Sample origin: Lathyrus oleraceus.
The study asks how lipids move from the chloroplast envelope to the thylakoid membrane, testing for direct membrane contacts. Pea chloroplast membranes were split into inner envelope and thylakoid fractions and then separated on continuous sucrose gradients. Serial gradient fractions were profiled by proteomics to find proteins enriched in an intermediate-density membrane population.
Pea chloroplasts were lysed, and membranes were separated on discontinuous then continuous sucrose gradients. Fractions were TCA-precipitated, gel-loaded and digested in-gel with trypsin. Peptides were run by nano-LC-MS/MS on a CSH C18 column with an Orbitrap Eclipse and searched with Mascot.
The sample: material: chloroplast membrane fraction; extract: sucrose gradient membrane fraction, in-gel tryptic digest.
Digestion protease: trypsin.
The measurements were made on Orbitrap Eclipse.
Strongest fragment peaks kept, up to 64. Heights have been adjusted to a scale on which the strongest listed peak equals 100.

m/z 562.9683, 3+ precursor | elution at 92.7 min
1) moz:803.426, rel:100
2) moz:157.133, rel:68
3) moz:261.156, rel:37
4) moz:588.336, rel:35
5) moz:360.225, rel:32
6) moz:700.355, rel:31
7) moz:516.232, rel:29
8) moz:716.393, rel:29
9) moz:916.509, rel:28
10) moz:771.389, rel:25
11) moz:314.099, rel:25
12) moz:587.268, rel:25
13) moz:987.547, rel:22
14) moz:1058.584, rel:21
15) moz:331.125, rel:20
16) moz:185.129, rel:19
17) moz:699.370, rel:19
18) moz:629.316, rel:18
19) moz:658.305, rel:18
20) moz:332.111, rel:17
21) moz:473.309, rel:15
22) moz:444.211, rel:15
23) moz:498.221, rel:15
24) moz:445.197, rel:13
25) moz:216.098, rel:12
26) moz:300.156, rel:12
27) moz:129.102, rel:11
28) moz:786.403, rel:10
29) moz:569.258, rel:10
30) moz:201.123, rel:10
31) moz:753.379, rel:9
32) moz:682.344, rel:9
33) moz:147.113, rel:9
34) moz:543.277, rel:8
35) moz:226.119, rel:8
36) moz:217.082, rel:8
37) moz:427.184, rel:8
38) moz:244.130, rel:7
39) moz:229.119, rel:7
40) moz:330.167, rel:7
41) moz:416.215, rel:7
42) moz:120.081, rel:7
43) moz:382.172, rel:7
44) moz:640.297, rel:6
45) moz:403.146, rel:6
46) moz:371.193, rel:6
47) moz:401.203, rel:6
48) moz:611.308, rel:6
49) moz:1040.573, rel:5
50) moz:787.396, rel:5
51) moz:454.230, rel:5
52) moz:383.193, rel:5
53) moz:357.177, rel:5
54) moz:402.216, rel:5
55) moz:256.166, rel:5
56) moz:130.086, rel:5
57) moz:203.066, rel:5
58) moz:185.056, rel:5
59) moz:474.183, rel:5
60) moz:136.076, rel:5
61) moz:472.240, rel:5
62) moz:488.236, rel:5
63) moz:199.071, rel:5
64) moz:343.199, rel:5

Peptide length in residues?
Length: 16 residues.

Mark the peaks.
y1-H2O = 129.102, y1-NH3 = 130.086, y1 = 147.113, a2 = 157.133, int. DS-H2O = 185.056, b2 = 185.129, int. SQ[Deamidated]-H2O = 199.071, int. LS = 201.123, int. DS = 203.066, int. SQ = 216.098, int. SQ[Deamidated] = 217.082, int. LD = 229.119, y2-NH3 = 244.130, int. IAA = 256.166, y2 = 261.156, b3 = 300.156, int. DSQ[Deamidated]-H2O = 314.099, int. SQ[Deamidated]I = 330.167, int. SQD = 331.125, int. DSQ[Deamidated] = 332.111, y3-NH3 = 343.199, int. QDI = 357.177, y3 = 360.225, int. SQ[Deamidated]IA = 401.203, y7(2+) = 402.216, int. LSQD = 444.211, int. LDSQ[Deamidated] = 445.197, y4 = 473.309, a5 = 488.236, b5-H2O = 498.221, b5 = 516.232, y5 = 588.336, b6-H2O = 611.308, b6 = 629.316, b7-H2O = 682.344, y6-NH3 = 699.370, b7 = 700.355, y6 = 716.393, b8-H2O = 753.379, b8 = 771.389, y7-NH3 = 786.403, y7 = 803.426, y8 = 916.509, y9 = 987.547, y10-H2O = 1040.573, y10 = 1058.584

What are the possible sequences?
ALDSQ[Deamidated]IAALSQDIVNK
Confidence in the match: 98%

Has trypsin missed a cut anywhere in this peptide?
None present.